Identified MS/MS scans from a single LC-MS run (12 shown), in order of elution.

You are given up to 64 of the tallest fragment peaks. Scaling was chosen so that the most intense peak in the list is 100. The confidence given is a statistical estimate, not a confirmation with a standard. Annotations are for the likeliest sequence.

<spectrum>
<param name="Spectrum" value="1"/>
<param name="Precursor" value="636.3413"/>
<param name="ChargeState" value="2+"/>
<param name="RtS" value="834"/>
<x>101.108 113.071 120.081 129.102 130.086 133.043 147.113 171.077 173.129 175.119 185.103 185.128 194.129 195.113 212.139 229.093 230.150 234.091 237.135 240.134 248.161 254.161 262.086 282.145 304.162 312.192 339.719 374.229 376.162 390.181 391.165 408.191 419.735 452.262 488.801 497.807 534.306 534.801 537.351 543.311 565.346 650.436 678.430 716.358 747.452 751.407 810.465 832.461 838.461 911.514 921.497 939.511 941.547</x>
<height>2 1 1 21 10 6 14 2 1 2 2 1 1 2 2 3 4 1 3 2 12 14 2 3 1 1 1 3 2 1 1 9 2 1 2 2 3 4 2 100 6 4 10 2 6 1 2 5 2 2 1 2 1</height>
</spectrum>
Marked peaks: 147.113 y1, 248.161 y2, 408.191 y3, 832.461 y7, 543.311 y9^2, 751.407 b7, 129.102 y1-18, 130.086 y1-17, 230.150 y2-18, 390.181 y3-18, 391.165 y3-17, 534.306 y9-18^2, 534.801 y9-17^2, 234.091 internal C[Carbamidomethyl]T-28, 254.161 internal PR, 262.086 internal C[Carbamidomethyl]T, 312.192 internal PTL, 452.262 internal PRPT, 565.346 internal PRPTL, 678.430 internal PRPTLI, 101.108 Imm-K, 133.043 Imm-C(cam)
Proposed peptide: ADPRPTLIC[Carbamidomethyl]TK 99%
Calculated mass: 1270.6704 Da | Explained intensity: 78%

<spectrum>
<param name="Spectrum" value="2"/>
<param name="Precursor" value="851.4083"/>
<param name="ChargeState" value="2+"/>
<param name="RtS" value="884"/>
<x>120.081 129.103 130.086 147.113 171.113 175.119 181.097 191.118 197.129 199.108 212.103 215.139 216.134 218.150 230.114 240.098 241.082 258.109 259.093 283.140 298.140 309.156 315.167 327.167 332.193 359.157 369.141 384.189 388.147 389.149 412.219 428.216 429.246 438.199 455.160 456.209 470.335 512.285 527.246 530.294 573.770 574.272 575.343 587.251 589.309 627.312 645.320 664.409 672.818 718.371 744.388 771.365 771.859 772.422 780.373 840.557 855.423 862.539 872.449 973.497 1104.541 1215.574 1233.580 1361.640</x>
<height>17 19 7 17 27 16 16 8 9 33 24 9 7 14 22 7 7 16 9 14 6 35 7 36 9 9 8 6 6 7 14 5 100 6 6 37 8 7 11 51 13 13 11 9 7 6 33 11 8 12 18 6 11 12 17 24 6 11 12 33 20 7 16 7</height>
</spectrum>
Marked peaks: 147.113 y1, 218.150 y2, 332.193 y3, 429.246 y4, 530.294 y5, 645.320 y6, 744.388 y7, 872.449 y8, 973.497 y9, 1104.541 y10, 1233.580 y11, 1361.640 y12, 780.373 y14^2, 129.103 y1-18, 130.086 y1-17, 315.167 y3-17, 412.219 y4-17, 512.285 y5-18, 627.312 y6-18, 855.423 y8-17, 428.216 y8-17^2, 1215.574 y11-18, 771.365 y14-18^2, 771.859 y14-17^2, 171.113 internal PT-28, 181.097 internal PT-18, 199.108 internal PT, 212.103 internal PN, 230.114 internal TQ, 240.098 internal QE-18, 258.109 internal QE, 283.140 internal PNA, 309.156 internal PTQ-18, 327.167 internal PTQ, 359.157 internal TQE, 384.189 internal TPNA, 389.149 internal QEM, 456.209 internal PTQE, 587.251 internal PTQEM
Proposed peptide: AAPTQEMTQVDTPNAK 99%
Calculated mass: 1700.8039 Da | Explained intensity: 75%

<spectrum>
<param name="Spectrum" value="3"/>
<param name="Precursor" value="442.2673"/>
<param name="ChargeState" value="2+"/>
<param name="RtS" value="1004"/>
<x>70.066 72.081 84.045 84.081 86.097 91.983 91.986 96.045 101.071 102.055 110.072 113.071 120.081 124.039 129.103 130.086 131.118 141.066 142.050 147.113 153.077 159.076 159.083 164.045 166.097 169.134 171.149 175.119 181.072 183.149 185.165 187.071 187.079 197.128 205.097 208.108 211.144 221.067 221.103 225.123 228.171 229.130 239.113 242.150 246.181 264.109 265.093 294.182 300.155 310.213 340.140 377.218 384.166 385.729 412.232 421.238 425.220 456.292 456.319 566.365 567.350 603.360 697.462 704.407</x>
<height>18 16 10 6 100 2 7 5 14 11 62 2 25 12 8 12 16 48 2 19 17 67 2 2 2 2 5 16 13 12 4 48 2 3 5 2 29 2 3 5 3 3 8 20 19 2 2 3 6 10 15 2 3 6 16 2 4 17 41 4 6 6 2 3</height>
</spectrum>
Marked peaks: 147.113 y1, 246.181 y2, 456.319 y4, 697.462 y6, 187.071 b2, 300.155 b3, 129.103 y1-18, 130.086 y1-17, 228.171 y2-18, 567.350 y5-17, 159.076 a2, 183.149 internal PL-28, 211.144 internal PL, 242.150 internal LQ, 310.213 internal PLV, 70.066 Imm-P, 72.081 Imm-V, 84.045 Imm-E-18, 84.081 Imm-K-17, 86.097 Imm-L/I, 101.071 Imm-Q, 102.055 Imm-E
Proposed peptide: GELQPLVK 99%
Calculated mass: 882.5175 Da | Explained intensity: 57%

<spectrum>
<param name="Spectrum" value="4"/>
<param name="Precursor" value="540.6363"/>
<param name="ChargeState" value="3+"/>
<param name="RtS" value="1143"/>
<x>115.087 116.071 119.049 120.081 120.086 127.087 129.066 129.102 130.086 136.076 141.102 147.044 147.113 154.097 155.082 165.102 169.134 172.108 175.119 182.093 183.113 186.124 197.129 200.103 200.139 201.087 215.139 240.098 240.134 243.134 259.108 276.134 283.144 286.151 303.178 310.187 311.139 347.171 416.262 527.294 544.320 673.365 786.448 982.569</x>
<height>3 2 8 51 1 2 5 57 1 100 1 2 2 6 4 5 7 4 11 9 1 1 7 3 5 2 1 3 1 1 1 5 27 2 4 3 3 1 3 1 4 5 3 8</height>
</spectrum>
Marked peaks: 175.119 y1, 303.178 y2, 416.262 y3, 544.320 y4, 673.365 y5, 786.448 y6, 982.569 y8, 311.139 b2, 286.151 y2-17, 527.294 y4-17, 283.144 a2, 169.134 internal PV-28, 172.108 internal QA-28, 197.129 internal PV, 200.103 internal QA, 200.139 internal AK, 215.139 internal IE-28, 243.134 internal IE, 276.134 internal FQ, 347.171 internal FQA, 120.081 Imm-F, 136.076 Imm-Y
Proposed peptide: YFQAKPVIEQIQR 99%
Calculated mass: 1618.8831 Da | Explained intensity: 68%

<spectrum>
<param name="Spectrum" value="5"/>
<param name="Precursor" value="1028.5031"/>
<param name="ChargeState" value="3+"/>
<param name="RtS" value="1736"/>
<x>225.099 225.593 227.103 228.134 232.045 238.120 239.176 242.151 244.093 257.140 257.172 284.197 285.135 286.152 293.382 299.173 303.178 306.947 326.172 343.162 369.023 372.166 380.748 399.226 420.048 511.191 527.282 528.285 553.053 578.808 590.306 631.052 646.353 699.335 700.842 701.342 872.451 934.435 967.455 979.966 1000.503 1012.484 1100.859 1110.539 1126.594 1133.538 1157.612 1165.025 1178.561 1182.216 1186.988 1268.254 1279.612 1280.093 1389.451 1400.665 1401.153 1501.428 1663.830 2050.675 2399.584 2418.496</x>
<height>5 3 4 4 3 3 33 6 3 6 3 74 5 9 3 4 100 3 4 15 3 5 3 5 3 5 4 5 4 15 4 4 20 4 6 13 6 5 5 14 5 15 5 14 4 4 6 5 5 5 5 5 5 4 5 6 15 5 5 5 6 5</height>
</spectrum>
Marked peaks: 303.178 y2, 646.353 y5, 872.451 y7, 1000.503 y8, 578.808 y9^2, 1400.665 y11, 700.842 y11^2, 979.966 y16^2, 1178.561 y19^2, 284.197 b3, 527.282 b6, 1012.484 b10, 286.152 y2-17, 225.099 internal SH, 227.103 internal PE, 228.134 internal VAG, 244.093 internal AGD, 257.140 internal HF-28, 285.135 internal HF, 343.162 internal VAGD, 372.166 internal SHF
Proposed peptide: ALVAGDNSHFIGLC[Carbamidomethyl]IDEDRQPELTEQR 90%
Calculated mass: 3082.4778 Da | Explained intensity: 58%

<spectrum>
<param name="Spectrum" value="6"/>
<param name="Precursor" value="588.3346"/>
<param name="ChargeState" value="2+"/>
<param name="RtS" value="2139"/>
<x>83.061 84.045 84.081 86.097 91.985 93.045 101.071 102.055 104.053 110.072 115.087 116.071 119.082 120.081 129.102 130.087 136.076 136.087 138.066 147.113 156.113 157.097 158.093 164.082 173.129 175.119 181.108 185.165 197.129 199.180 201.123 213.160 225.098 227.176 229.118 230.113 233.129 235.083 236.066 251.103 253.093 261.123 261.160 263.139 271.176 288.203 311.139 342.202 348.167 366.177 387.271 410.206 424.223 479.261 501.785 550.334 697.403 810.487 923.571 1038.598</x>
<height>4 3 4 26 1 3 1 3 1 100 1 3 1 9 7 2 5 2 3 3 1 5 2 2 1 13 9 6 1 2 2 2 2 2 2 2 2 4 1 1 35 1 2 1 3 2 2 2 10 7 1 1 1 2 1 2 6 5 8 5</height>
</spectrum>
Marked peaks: 175.119 y1, 288.203 y2, 387.271 y3, 550.334 y4, 697.403 y5, 810.487 y6, 923.571 y7, 1038.598 y8, 253.093 b2, 366.177 b3, 479.261 b4, 158.093 y1-17, 271.176 y2-17, 235.083 b2-18, 348.167 b3-18, 225.098 a2, 185.165 internal VL-28, 199.180 internal LL-28, 201.123 internal DL-28, 213.160 internal VL, 227.176 internal LL, 229.118 internal DL, 261.160 internal LF, 263.139 internal YV, 311.139 internal FY, 342.202 internal DLL, 410.206 internal FYV, 424.223 internal LFY, 86.097 Imm-L/I, 110.072 Imm-H, 120.081 Imm-F, 136.076 Imm-Y
Proposed peptide: HDLLFYVLR 99%
Calculated mass: 1174.6499 Da | Explained intensity: 79%

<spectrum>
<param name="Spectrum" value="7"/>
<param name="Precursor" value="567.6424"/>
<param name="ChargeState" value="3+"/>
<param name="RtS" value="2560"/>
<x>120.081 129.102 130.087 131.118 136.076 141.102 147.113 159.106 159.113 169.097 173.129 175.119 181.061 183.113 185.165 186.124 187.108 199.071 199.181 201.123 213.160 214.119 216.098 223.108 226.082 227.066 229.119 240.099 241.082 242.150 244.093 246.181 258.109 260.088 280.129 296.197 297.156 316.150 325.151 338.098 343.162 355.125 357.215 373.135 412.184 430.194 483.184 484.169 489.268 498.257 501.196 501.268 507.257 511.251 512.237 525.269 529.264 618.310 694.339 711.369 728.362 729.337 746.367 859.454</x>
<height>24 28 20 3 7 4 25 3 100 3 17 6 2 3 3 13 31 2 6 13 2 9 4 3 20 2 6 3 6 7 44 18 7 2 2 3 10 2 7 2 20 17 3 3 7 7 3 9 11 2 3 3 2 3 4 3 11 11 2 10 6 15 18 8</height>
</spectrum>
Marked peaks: 147.113 y1, 246.181 y2, 489.268 y4, 618.310 y5, 746.367 y6, 859.454 y7, 187.108 b2, 316.150 b3, 430.194 b4, 529.264 b5, 129.102 y1-18, 130.087 y1-17, 357.215 y3-18, 728.362 y6-18, 729.337 y6-17, 169.097 b2-18, 412.184 b4-18, 511.251 b5-18, 512.237 b5-17, 711.369 b7-18, 159.113 a2, 501.268 a5, 173.129 internal LS-28, 183.113 internal LS-18, 185.165 internal VL-28, 186.124 internal NV-28, 201.123 internal LS, 213.160 internal VL, 214.119 internal NV, 216.098 internal EN-28, 226.082 internal EN-18, 229.119 internal VE, 240.099 internal QE-18, 242.150 internal IQ, 244.093 internal EN, 258.109 internal QE, 325.151 internal VEN-18, 343.162 internal VEN, 355.125 internal ENE-18, 373.135 internal ENE, 501.196 internal QENE
Proposed peptide: SVENVLSLIQENEVK 99%
Calculated mass: 1699.8992 Da | Explained intensity: 83%

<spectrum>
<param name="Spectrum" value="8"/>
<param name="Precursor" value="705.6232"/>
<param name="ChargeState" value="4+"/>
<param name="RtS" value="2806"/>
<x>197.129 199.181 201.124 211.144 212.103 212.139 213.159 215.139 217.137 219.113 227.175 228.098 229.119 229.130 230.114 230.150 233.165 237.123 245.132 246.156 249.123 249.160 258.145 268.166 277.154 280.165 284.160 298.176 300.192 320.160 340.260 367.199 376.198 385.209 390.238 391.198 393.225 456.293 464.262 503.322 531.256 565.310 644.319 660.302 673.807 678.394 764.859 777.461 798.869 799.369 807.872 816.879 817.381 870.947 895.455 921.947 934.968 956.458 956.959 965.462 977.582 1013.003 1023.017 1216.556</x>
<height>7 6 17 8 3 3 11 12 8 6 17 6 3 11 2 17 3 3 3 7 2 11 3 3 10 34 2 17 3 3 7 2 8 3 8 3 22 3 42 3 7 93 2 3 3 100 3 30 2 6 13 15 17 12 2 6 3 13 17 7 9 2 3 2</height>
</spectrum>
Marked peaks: 246.156 y2, 393.225 y3, 464.262 y4, 565.310 y5, 678.394 y6, 777.461 y7, 977.582 y9, 230.150 b2, 531.256 b4, 660.302 b5, 1216.556 b10, 816.879 b14^2, 921.947 b16^2, 965.462 b17^2, 229.130 y2-17, 376.198 y3-17, 212.139 b2-18, 807.872 b14-18^2, 956.458 b17-18^2, 956.959 b17-17^2, 1013.003 b18-18^2, 197.129 internal IT-18, 201.124 internal VT, 211.144 internal PL, 213.159 internal LV, 215.139 internal IT, 219.113 internal AF, 229.119 internal EV, 258.145 internal KE, 280.165 internal SPL-18, 298.176 internal SPL, 300.192 internal SLV, 320.160 internal TAF, 385.209 internal VTSP, 391.198 internal TAFA, 817.381 b14^2 M+1
Proposed peptide: TKWDENGEQKEVTSPLSLVITAFAR 99%
Calculated mass: 2818.4501 Da | Explained intensity: 81%

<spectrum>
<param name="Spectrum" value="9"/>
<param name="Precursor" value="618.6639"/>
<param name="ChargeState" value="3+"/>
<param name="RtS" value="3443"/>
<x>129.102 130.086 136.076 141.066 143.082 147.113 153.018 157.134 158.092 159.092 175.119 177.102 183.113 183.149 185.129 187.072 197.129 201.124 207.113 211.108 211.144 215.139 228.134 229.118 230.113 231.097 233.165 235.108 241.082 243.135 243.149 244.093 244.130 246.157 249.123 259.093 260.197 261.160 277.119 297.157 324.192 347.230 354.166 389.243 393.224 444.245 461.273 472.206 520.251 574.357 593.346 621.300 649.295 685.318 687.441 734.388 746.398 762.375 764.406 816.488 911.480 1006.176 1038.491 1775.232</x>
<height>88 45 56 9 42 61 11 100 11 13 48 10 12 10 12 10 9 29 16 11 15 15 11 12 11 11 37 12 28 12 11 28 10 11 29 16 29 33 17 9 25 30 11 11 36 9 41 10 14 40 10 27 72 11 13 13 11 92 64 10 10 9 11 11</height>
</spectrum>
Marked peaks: 147.113 y1, 260.197 y2, 347.230 y3, 461.273 y4, 574.357 y5, 687.441 y6, 816.488 y7, 520.251 b4, 649.295 b5, 762.375 b6, 1038.491 b8, 129.102 y1-18, 130.086 y1-17, 444.245 y4-17, 621.300 a5, 734.388 a6
Proposed peptide: RESFELFEELLNSLK 99%
Calculated mass: 1852.9571 Da | Explained intensity: 38%

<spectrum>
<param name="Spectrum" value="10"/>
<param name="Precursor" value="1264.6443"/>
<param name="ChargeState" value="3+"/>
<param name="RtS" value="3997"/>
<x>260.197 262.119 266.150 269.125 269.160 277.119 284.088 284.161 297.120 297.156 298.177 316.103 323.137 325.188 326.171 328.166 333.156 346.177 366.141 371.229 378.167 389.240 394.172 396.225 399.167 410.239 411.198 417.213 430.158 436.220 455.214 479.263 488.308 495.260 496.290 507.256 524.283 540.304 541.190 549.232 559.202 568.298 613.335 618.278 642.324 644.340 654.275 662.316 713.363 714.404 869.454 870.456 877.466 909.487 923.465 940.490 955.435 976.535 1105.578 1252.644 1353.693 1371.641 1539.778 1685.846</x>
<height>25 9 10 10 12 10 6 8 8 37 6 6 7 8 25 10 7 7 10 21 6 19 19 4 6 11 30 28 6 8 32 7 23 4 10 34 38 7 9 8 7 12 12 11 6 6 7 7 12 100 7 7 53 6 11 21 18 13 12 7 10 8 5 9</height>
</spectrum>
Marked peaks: 260.197 y2, 389.240 y3, 488.308 y4, 714.404 y6, 877.466 y7, 976.535 y8, 1105.578 y9, 1252.644 y10, 1353.693 y11, 1685.846 y14, 325.188 b3, 396.225 b4, 524.283 b6, 869.454 b9, 940.490 b10, 371.229 y3-18, 436.220 b5-17, 507.256 b6-17, 923.465 b10-17, 496.290 a6, 262.119 internal FN, 266.150 internal PVS-18, 277.119 internal FE, 284.161 internal PVS, 297.156 internal PAGA, 326.171 internal PEV, 328.166 internal PTF-18, 333.156 internal FNA, 346.177 internal PTF, 378.167 internal TFE, 417.213 internal APTF, 430.158 internal EGQD, 455.214 internal PEVE, 495.260 internal PAGAPT, 568.298 internal PEVEL, 613.335 internal PTFAPV, 870.456 b9 M+1
Proposed peptide: INPAGAPTFAPVSIEEGQDLVFNATFEVYPEVELK 90%
Calculated mass: 3790.8982 Da | Explained intensity: 72%

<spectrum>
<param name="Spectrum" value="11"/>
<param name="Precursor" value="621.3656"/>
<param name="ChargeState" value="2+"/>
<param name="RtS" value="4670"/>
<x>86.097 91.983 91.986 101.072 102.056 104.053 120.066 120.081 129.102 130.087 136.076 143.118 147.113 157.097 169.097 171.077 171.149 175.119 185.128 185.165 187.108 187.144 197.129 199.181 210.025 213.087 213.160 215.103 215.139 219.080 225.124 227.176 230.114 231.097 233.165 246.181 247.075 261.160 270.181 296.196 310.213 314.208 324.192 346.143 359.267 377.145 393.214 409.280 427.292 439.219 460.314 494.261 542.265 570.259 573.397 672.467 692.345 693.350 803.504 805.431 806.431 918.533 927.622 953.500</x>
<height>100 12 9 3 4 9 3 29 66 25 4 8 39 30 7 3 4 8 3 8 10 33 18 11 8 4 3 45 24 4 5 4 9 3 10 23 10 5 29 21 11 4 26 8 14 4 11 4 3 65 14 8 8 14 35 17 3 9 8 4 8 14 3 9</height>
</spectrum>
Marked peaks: 147.113 y1, 246.181 y2, 359.267 y3, 460.314 y4, 573.397 y5, 672.467 y6, 803.504 y7, 918.533 y8, 225.124 b2, 324.192 b3, 439.219 b4, 570.259 b5, 129.102 y1-18, 130.087 y1-17, 197.129 a2, 296.196 a3, 542.265 a5, 185.165 internal LV-28, 187.108 internal VD-28, 187.144 internal LT-28, 213.160 internal LV, 215.103 internal VD, 215.139 internal LT, 219.080 internal DM-28, 247.075 internal DM, 314.208 internal VLT, 346.143 internal VDM, 427.292 internal VLTL, 86.097 Imm-L/I, 101.072 Imm-Q, 104.053 Imm-M
Proposed peptide: [Gln->pyro-Glu]-QLVDMVLTLVK 99%
Calculated mass: 1240.7101 Da | Explained intensity: 71%

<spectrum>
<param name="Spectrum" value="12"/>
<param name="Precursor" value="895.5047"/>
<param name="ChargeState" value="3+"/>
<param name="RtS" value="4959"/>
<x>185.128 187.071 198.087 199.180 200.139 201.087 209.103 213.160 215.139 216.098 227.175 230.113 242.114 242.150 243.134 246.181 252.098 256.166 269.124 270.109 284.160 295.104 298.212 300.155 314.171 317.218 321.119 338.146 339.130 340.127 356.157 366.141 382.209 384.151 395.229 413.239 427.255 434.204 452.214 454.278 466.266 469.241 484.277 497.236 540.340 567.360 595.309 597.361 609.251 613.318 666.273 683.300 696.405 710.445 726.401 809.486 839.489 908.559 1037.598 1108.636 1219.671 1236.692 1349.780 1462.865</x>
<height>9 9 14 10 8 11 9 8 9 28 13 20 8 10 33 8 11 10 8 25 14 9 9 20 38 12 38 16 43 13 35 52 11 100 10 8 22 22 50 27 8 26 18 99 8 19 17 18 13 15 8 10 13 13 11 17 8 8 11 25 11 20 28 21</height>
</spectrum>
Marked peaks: 246.181 y2, 317.218 y3, 454.278 y4, 567.360 y5, 696.405 y6, 809.486 y7, 908.559 y8, 1037.598 y9, 1108.636 y10, 1236.692 y11, 1349.780 y12, 1462.865 y13, 839.489 y23^3, 270.109 b3, 384.151 b4, 497.236 b5, 683.300 b7, 1219.671 y11-17, 252.098 b3-18, 366.141 b4-18, 609.251 b6-17, 666.273 b7-17, 242.114 a3, 356.157 a4, 469.241 a5, 185.128 internal AI, 187.071 internal EG, 198.087 internal TN-18, 199.180 internal LL-28, 201.087 internal EA, 209.103 internal HA, 213.160 internal VL, 215.139 internal IE-28, 216.098 internal TN, 227.175 internal LL, 242.150 internal LQ, 243.134 internal IE, 298.212 internal AIL, 300.155 internal IEG, 314.171 internal LEA, 413.239 internal IEGL, 427.255 internal LLEA
Proposed peptide: [Gln->pyro-Glu]-QGTNIEGLLEAILLQAEVLELHAVK 99%
Calculated mass: 2683.4796 Da | Explained intensity: 70%

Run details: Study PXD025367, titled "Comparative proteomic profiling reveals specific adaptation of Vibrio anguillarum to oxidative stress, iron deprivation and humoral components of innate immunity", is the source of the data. Taxon: Vibrio anguillarum. Proteins were cut into peptides with trypsin. The peptide ions were fragmented by HCD; the mass spectrometer was Q Exactive.